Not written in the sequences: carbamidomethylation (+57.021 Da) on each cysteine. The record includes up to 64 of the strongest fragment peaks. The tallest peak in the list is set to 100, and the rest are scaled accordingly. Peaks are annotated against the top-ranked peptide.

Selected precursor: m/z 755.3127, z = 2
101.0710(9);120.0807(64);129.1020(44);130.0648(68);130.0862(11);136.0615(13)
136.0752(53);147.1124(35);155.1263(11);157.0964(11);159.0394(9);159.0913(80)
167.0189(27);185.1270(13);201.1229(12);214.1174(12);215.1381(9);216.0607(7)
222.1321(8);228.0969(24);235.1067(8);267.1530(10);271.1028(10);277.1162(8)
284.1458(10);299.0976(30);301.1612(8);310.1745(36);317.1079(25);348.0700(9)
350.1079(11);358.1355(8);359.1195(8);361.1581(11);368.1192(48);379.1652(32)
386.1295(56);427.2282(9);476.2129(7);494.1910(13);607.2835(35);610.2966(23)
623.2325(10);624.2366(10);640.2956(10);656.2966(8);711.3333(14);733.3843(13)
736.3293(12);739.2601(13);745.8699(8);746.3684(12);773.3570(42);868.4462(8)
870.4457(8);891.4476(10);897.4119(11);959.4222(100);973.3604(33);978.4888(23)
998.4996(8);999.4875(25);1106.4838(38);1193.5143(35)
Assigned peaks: 120.0807 (imm F), 129.1020 (y1-H2O), 130.0862 (y1-NH3), 136.0752 (imm Y), 147.1124 (y1), 159.0394 (b1), 159.0913 (imm W), 216.0607 (b2), 235.1067 (int. SF), 299.0976 (b3-H2O), 310.1745 (y2), 317.1079 (b3), 386.1295 (b4-H2O), 610.2966 (y5), 773.3570 (y6), 959.4222 (y8), 1106.4838 (y9), 1193.5143 (y10)
Hits:
- (+43.01)-DGTSFGEYGGWYK	90%
Modified residues: carbamylation on the N-terminus
Theoretical neutral mass: 1508.6208 Da
Cleavages seen: 9 of 12
Observed mass: 1508.611 Da
Order not fixed by the main ion series: G6-E7, G9-W11

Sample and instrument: Sampled organism(s): Homo sapiens. The sample: material: cells; strain: 143B.TK- and its rho0 derivative (mixed); method: SILAC labelling, Q Exactive; silac mix: rho0 cells versus parental 143B.TK- cells; fraction: pH 6. Proteins were cut into peptides with trypsin. These are HCD spectra.